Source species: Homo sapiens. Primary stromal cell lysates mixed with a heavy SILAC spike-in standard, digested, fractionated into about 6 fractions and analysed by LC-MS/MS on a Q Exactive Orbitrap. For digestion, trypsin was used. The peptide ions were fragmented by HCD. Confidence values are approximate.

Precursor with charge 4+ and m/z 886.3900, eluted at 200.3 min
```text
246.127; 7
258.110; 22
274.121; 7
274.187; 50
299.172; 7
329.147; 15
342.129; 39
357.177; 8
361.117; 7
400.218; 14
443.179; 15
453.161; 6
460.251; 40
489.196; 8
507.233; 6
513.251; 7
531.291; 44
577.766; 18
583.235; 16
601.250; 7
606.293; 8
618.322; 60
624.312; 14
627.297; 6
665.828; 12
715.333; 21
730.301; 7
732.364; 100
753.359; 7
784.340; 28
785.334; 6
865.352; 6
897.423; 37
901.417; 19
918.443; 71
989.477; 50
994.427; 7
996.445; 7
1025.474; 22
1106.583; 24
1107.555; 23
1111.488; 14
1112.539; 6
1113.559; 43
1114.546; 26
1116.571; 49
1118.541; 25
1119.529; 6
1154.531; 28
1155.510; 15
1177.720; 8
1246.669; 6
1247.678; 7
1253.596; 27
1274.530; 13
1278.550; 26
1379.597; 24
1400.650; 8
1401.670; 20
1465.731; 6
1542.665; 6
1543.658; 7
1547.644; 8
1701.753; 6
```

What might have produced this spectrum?
* GTQHSLC[+57.0215]IQEVFPEDTGTYTC[+57.0215]EAWNSAGEVR: high, 99%

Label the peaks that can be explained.
- y2, 274.187
- y4, 460.251
- y5, 531.291
- y6, 618.322
- y7, 732.364
- y8, 918.443
- y9, 989.477
- y11, 1278.550
- y12, 1379.597
- y13, 1542.665
- b6, 624.312
- b7, 784.340
- b8, 897.423
- b9, 1025.474
- b9++, 513.251
- b10, 1154.531
- b10++, 577.766
- b11, 1253.596
- b11++, 627.297
- b12, 1400.650
- y7-NH3, 715.333
- y8-NH3, 901.417
- b6-H2O, 606.293
- internal-LC[+57.0215]-CO, 246.127
- internal-QE, 258.110
- internal-LC[+57.0215], 274.121
- internal-PED, 342.129
- internal-QEV, 357.177
- internal-C[+57.0215]EA, 361.117
- internal-PEDT, 443.179
- internal-FPED, 489.196
- internal-PEDTGT, 601.250
- y13 M+1, 1543.658

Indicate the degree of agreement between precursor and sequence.
The mass error is -5.8 ppm, as the calculated m/z is 886.3951.

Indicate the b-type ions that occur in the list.
b6, b7, b8, b9, b10, b11 and b12.

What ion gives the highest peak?
For m/z 732.364, the assignment is y7: the last 7 residues (NSAGEVR), charge 1+.

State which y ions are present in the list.
y2, y4, y5, y6, y7, y8, y9, y11, y12 and y13.